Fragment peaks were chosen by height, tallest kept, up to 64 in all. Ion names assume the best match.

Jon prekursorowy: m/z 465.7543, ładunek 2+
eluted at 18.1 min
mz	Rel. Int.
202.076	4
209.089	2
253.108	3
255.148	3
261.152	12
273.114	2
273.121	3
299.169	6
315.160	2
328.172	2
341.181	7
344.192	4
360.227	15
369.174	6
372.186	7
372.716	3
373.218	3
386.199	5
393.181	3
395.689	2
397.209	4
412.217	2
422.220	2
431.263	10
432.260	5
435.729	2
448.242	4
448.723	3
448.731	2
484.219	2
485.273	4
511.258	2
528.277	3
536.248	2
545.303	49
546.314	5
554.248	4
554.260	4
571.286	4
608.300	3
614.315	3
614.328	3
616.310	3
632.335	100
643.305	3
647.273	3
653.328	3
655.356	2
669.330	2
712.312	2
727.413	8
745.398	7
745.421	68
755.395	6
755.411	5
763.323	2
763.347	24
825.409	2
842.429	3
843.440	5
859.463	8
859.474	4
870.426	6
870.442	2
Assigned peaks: y2 +NK at 261.152; y3 +V at 360.227; y4 +A at 431.263; y5 +N at 545.303; y6 +S at 632.335; y7 +L at 745.421; y7++ at 373.218; y8 +N at 859.463; b3 +ANL at 299.169; b4 +S at 386.199; b6 +NA at 571.286; y5-NH3 at 528.277; y6-H2O at 614.328; y7-H2O at 727.413; y8-NH3 at 842.429; b4-NH3 at 369.174; b6-NH3 at 554.260; b7-NH3 at 653.328; int. SNA at 273.121; int. SNAV at 372.186
What it could be:
* ANLSNAVNK - 0.99
Modified residues: none
Share of listed intensity explained: 65%
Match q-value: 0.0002
Measured neutral mass: 929.494 Da
Residues whose order the peaks leave open: N8-K9

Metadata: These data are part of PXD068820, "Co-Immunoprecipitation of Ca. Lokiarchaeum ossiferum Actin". Origin (species): Candidatus Lokiarchaeum ossiferum. Conditions of this sample: material: formaldehyde-crosslinked cell lysate; treatment: anti-Lokiactin antibody pull-down; extract: immunoprecipitation, on-bead digest. The peptides come from proteins digested with trypsin. Instrument = timsTOF HT.